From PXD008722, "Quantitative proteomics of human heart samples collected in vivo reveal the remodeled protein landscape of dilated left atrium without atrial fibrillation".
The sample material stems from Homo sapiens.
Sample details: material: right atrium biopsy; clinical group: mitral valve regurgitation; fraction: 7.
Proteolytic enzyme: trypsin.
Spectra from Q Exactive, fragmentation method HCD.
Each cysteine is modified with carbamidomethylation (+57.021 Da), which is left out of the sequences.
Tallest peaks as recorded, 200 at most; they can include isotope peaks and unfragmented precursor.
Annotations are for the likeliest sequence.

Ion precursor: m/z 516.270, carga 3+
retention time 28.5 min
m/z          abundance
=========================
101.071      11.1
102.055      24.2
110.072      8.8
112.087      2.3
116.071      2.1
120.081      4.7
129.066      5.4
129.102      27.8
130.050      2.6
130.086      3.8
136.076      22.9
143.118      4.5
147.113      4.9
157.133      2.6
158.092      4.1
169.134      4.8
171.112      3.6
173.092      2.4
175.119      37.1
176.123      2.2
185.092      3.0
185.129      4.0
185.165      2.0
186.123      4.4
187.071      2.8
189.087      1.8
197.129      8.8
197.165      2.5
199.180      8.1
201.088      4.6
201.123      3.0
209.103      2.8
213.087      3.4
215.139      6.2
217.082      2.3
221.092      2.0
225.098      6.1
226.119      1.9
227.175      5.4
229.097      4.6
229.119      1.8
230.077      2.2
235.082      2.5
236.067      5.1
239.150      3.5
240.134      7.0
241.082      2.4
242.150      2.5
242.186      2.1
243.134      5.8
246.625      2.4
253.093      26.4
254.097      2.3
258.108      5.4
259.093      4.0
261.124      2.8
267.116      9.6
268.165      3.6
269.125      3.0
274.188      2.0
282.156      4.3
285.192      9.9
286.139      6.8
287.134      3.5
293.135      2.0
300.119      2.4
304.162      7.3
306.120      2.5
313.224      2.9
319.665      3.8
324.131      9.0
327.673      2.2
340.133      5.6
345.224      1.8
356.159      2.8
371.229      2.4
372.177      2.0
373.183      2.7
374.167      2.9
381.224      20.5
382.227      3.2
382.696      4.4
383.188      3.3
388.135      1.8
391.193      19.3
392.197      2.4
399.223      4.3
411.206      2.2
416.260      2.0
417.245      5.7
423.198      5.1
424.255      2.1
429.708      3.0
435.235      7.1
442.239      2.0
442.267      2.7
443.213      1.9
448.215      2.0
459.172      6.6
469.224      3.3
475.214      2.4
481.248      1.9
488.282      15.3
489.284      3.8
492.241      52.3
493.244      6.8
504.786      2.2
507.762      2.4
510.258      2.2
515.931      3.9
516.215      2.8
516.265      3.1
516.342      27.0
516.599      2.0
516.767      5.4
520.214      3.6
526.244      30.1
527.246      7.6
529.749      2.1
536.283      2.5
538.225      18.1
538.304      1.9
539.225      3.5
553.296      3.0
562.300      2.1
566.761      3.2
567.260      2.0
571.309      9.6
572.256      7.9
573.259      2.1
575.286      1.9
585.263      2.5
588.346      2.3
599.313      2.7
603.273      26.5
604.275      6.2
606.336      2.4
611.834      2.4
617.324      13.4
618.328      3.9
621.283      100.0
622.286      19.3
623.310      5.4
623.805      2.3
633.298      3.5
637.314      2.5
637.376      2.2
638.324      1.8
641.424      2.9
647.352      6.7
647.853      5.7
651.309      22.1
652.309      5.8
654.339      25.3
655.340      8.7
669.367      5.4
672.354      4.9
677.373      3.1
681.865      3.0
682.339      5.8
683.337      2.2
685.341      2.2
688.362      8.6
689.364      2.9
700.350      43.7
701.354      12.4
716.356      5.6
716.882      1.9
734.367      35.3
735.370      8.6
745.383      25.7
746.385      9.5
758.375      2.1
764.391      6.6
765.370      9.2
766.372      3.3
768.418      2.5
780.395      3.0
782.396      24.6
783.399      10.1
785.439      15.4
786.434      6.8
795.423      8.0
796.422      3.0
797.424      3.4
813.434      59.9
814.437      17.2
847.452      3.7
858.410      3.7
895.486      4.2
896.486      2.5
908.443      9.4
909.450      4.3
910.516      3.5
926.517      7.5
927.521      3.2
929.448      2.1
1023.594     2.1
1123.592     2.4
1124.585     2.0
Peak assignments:
- y1 +R, 175.12
- y2 +E, 304.16
- y3 +S, 391.19
- y4 +T, 492.24
- y4²⁺, 246.63
- y5 +E, 621.28
- y6 +I, 734.37
- y7 +L, 847.45
- b2 +KL, 242.19
- b3 +A, 313.22
- b4 +E, 442.27
- b5 +Q(+0.98), 571.31
- b6 +E, 700.35
- b7 +L, 813.43
- b8 +I, 926.52
- y1-NH3, 158.09
- y2-NH3, 287.13
- y3-H2O, 373.18
- y3-NH3, 374.17
- y4-NH3, 475.21
- y5-H2O, 603.27
- y6-H2O, 716.36
- b4-H2O, 424.26
- b5-H2O, 553.30
- b6-H2O, 682.34
- b7-H2O, 795.42
- a6, 672.35
- a7, 785.44
- internal-Q(+0.98)EL, 372.18
- internal-EQ(+0.98)E, 388.14
- internal-LAEQ(+0.98), 443.21
- internal-AEQ(+0.98)E, 459.17
- immonium E, 102.06
- immonium R-NH3, 112.09
- y1 isotope, 176.12
- y3 isotope, 392.20
- y4 isotope, 493.24
- y5-H2O isotope, 604.28
- y5 isotope, 622.29
- b6-H2O isotope, 683.34
- b6 isotope, 701.35
- y6 isotope, 735.37
- b7-H2O isotope, 796.42
- b7 isotope, 814.44
- b8 isotope, 927.52
Putative peptide: KLAEQ(+0.98)ELIETSER - firm
Formula: C65H111N17O26; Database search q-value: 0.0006; Precursor neutral mass: 1545.788 Da